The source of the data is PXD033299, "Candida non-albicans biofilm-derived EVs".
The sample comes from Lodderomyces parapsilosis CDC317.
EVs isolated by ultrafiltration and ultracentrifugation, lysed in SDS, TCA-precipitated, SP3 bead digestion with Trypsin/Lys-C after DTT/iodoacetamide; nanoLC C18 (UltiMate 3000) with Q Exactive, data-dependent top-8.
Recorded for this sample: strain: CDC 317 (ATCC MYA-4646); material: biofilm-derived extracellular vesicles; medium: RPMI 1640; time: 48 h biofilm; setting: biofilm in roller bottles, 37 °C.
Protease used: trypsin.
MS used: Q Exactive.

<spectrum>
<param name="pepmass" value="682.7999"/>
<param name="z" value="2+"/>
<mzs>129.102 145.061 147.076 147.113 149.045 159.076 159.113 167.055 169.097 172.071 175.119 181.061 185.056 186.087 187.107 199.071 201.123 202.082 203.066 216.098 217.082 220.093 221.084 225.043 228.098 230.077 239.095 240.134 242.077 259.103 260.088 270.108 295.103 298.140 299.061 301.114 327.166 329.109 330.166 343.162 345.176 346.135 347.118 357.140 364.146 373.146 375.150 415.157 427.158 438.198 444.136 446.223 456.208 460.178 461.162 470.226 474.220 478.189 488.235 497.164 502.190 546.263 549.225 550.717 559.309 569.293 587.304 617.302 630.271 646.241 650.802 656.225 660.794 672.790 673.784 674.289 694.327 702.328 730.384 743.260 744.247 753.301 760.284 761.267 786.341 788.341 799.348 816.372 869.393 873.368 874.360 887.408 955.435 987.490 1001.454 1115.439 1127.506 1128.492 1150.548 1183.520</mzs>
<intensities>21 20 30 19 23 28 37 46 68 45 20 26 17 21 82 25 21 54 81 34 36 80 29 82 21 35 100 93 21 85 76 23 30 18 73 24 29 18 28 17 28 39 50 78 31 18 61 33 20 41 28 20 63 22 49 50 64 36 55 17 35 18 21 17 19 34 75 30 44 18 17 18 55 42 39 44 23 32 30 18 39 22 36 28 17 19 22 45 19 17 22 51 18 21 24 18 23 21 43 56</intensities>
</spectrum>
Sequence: VSASEIDNANSGNS (very strong, 99%)
Mods: none; Elemental formula: C52H85N17O26; Matched intensity: 55%; Cleavages seen: 9 of 13; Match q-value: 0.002; Taxon: Candida parapsilosis; Specificity: one end was not made by the enzyme
Fragment assignments: int SG at 145.061; int SA at 159.076; a2 at 159.113; b2-H2O at 169.097; int GN at 172.071; int NA at 186.087; b2 at 187.107; int SE-H2O at 199.071; y2-H2O at 202.082; y2-NH3 at 203.066; int SE at 217.082; y2 at 220.093; int DN at 230.077; b3-H2O at 240.134; y3-H2O at 259.103; y3-NH3 at 260.088; int DNA at 301.114; b4-H2O at 327.166; int SEI at 330.166; int IDN at 343.162; b4 at 345.176; y4-H2O at 346.135; y4-NH3 at 347.118; y4 at 364.146; int NSGN at 373.146; int SASE at 375.150; int DNAN at 415.157; a5 at 446.223; b5-H2O at 456.208; y5-H2O at 460.178; y5-NH3 at 461.162; b5 at 474.220; y5 at 478.189; y6 at 549.225; a6 at 559.309; b6-H2O at 569.293; b6 at 587.304; y7-NH3 at 646.241; parent-NH3++ at 674.289; b7 at 702.328; y8-H2O at 760.284; y8-NH3 at 761.267; b8-NH3 at 799.348; b8 at 816.372; b9-H2O at 869.393; y9-H2O at 873.368; y9-NH3 at 874.360; b9 at 887.408; b10 at 1001.454